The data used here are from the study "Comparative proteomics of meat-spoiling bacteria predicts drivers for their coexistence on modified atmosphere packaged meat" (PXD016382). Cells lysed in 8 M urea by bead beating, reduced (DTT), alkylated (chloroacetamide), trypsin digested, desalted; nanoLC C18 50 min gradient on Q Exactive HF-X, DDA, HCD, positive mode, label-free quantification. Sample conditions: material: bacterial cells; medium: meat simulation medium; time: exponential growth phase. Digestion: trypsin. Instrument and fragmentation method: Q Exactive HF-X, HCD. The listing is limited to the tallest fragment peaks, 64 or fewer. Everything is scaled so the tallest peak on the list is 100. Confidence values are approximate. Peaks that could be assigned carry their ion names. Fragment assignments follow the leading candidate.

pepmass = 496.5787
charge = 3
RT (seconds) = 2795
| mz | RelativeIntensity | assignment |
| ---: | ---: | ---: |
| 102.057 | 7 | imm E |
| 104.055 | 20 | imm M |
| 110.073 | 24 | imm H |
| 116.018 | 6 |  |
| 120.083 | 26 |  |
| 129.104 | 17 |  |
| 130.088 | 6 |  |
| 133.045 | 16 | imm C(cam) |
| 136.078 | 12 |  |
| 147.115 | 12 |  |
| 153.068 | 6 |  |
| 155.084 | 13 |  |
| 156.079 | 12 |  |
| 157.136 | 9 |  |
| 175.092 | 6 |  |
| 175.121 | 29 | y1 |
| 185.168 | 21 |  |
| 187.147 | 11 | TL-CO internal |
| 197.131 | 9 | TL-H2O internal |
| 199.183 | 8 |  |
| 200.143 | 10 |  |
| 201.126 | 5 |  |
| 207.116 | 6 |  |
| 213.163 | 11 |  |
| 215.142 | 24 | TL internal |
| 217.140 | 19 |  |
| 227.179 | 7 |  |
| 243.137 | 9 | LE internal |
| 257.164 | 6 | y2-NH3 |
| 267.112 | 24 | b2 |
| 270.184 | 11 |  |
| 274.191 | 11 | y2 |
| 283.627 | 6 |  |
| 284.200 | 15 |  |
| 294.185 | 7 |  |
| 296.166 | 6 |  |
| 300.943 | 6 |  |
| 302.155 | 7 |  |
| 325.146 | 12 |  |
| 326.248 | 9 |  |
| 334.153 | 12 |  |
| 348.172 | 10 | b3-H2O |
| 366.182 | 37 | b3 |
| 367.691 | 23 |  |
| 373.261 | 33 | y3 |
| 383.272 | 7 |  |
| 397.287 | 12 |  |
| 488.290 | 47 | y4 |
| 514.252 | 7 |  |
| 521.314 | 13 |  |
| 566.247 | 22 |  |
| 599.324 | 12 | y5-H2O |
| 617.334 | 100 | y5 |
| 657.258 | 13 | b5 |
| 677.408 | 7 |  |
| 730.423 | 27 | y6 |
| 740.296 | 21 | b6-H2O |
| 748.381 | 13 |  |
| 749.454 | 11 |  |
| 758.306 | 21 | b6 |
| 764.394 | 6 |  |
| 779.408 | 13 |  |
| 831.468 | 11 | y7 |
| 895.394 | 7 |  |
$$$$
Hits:
- HEVMC[+57.0215]TLEDVVR	confident, 99%
Formula: C61H102N18O21S2; Calculated mass: 1486.6908 Da; Mass error: +15.7 ppm; Residues the ladder does not order: H1-E2, M4-C5